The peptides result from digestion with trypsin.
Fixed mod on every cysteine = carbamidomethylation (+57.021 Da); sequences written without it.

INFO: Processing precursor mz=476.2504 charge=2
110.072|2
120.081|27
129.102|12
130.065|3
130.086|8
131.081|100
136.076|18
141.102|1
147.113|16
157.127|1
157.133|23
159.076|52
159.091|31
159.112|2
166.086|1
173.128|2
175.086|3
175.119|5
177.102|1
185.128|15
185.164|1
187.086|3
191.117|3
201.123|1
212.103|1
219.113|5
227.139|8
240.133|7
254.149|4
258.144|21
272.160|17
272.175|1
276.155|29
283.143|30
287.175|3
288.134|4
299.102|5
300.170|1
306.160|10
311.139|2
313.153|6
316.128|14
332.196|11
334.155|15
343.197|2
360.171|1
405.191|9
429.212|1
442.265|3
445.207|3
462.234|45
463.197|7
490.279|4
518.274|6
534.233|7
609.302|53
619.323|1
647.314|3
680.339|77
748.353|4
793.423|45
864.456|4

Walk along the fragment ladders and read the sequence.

With a charge of 2+, the precursor at m/z 476.2504 amounts to 950.486 Da as a neutral molecule.

y series from the C-terminal end, starting value H2O + H+ (19.018):
y1 147.113: +128.095 = K
y2 276.155: +129.042 = E
y3 462.234: +186.079 = W
y4 609.302: +147.068 = F
y5 680.339: +71.037 = A
y6 793.423: +113.084 = L/I
y7 864.456: +71.033 = A
The gap from the last y ion to the whole peptide (MH+) is 87.04, which corresponds to S

b series, reading in from the N-terminus, initial value a proton (1.007):
b2 159.076: +158.069 = a gap that could be A + S, or G + T
b3 272.160: +113.084 = L/I
b4 343.197: +71.037 = A

The matched sequence, SALAFWEK, has a theoretical mass of 950.486 Da. Caveat: nothing in these steps tells L from I.

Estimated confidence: 0.99
Matched peaks: 120.08 F immonium, 129.10 y1-H2O, 130.09 y1-NH3, 131.08 a2, 147.11 y1, 157.13 AL-CO internal, 159.08 b2, 159.09 W immonium, 185.13 AL internal, 191.12 AF-CO internal, 219.11 AF internal, 254.15 b3-H2O, 258.14 y2-H2O, 272.16 b3, 276.16 y2, 288.13 WE-CO internal, 306.16 FW-CO internal, 316.13 WE internal, 332.20 LAF internal, 334.16 FW internal, 343.20 b4, 405.19 AFW internal, 445.21 y3-NH3, 462.23 y3, 463.20 FWE internal, 518.27 LAFW internal, 534.23 AFWE internal, 609.30 y4, 680.34 y5, 793.42 y6, 864.46 y7